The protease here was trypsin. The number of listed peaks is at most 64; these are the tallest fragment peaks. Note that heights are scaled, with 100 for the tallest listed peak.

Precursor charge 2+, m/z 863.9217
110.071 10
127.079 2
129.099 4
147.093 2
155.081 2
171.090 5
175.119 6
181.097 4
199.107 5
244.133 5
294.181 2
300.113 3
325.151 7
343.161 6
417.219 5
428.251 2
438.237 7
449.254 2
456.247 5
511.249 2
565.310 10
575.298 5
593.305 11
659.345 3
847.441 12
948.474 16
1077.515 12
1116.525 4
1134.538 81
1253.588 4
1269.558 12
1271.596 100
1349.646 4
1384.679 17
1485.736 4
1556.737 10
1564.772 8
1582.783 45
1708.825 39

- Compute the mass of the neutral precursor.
  From (m/z − 1.00728) × 2 we get 1725.829 Da.

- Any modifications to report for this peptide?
  No, none.

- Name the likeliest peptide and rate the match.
  GSPTLHGETSTLENAGR [99%]

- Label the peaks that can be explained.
  1271.60 y12; 1134.54 y11; 1582.78 y15; 1384.68 y13; 948.47 y9; 1077.52 y10; 593.31 b6; 110.07 H immonium; 565.31 a6; 1564.77 y15-H2O; 325.15 b4-H2O; 438.24 b5-H2O; 175.12 y1; 343.16 b4; 575.30 b6-H2O; 417.22 y4; 199.11 int PT; 456.25 b5; 1253.59 y12-H2O; 181.10 int PT-H2O; 1485.74 y14; 1116.53 y11-H2O; 659.35 y6; 428.25 a5; 449.25 int PTLH

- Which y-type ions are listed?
  y1, y4, y6, y9, y10, y11, y12, y13, y14 and y15.

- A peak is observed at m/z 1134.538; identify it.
  Peak at m/z 1134.538, assigned y11: the last 11 residues (GETSTLENAGR), charge 1+.